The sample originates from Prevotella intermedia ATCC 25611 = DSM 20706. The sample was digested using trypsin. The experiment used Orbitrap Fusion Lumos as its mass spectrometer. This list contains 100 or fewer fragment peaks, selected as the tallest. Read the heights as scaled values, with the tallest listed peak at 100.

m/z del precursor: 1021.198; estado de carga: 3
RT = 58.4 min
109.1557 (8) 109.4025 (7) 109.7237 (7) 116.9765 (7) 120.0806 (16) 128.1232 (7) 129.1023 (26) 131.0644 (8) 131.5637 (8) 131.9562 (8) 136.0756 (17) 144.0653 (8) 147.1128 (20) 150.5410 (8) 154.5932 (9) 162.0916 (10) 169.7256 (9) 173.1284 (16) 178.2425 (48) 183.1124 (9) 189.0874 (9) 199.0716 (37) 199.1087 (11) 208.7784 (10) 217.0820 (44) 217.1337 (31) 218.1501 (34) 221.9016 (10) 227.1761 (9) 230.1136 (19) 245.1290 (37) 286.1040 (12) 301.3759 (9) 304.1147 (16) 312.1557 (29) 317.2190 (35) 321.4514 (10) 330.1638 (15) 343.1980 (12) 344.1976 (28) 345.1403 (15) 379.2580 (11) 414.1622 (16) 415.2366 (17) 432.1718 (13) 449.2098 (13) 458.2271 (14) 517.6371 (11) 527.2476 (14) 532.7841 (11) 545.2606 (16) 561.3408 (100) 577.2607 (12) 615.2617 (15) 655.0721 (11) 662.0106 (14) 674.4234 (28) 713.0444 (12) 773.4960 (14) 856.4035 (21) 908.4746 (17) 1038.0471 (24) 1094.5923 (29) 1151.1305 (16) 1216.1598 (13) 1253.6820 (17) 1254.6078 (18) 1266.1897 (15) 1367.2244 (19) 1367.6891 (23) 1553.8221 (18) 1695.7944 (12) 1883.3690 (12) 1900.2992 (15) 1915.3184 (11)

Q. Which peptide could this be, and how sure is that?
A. ESISDTQLLFINFGDKETSYVLPFVAK (99%)

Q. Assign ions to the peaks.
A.
ion	m/z
immonium F	120.08
y1-H2O	129.10
immonium Y	136.08
y1	147.11
a2	189.09
b2-H2O	199.07
b2	217.08
internal PF-CO	217.13
y2	218.15
internal LL	227.18
internal TQ	230.11
internal PF	245.13
internal SDT-H2O	286.10
internal SDT	304.11
b3-H2O	312.16
y3	317.22
b3	330.16
internal TQL	343.20
internal PFV	344.20
internal DTQ	345.14
internal PFVA	415.24
internal SDTQ	432.17
internal DTQL	458.23
y5	561.34
b6-H2O	615.26
y6	674.42
y7	773.50
b8-H2O	856.40
y18^2	1038.05
y19^2	1094.59
y20^2	1151.13
y11	1253.68
y14	1553.82

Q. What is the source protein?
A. Histidine--tRNA ligase (hisS, A0A0S3UHC6), residues 359 to 385.

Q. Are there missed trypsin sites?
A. Yes, 1; the enzyme did not cut after K16.